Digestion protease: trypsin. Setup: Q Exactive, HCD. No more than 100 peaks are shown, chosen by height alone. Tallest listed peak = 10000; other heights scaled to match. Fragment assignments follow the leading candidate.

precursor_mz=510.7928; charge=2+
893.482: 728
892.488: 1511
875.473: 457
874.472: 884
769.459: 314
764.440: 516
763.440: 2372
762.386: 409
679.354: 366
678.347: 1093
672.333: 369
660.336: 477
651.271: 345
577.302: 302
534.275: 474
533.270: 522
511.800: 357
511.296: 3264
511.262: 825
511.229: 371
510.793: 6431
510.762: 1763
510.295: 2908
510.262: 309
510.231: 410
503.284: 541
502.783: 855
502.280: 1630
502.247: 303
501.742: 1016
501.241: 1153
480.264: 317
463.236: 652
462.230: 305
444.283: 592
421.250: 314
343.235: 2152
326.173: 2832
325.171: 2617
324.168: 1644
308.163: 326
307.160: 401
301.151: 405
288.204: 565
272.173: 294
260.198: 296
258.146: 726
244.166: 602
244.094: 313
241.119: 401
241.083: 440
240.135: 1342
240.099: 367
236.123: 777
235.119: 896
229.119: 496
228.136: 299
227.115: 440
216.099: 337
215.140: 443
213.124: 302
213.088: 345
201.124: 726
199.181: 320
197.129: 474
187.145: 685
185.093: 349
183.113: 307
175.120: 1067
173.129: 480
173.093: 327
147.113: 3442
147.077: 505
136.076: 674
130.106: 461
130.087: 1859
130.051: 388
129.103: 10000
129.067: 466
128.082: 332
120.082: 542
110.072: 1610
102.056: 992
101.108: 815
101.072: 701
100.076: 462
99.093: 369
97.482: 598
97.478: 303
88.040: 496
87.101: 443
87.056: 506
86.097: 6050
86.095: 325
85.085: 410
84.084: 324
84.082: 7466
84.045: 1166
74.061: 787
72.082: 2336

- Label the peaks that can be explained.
  imm V 72.082
imm T 74.061
imm E-H2O 84.045
imm K-NH3 84.082
imm K-NH3 isotope 85.085
a(1) 101.108
imm E 102.056
y(1)-H2O 129.103
y(1)-NH3 130.087
y(1)-H2O isotope 130.106
imm Y 136.076
y(1) 147.113
b(2)-H2O 240.135
b(2)-NH3 241.119
b(2) 258.146
y(3) 343.235
y(4) 444.283
precursor-NH3++ 502.280
precursor-NH3++ isotope 502.783
precursor-NH3++ 2nd isotope 503.284
precursor++ 510.793
precursor++ isotope 511.296
precursor++ 2nd isotope 511.800
b(5) 577.302
b(6)-H2O 660.336
b(6) 678.347
b(6) isotope 679.354
y(7) 763.440
y(7) isotope 764.440
b(8) 874.472
b(8) isotope 875.473
y(8) 892.488

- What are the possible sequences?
  KEGYVTPVK - firm, 99%

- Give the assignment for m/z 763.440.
  Assignment for m/z 763.440: y(7), i.e. the last 7 residues (GYVTPVK), charge 1+.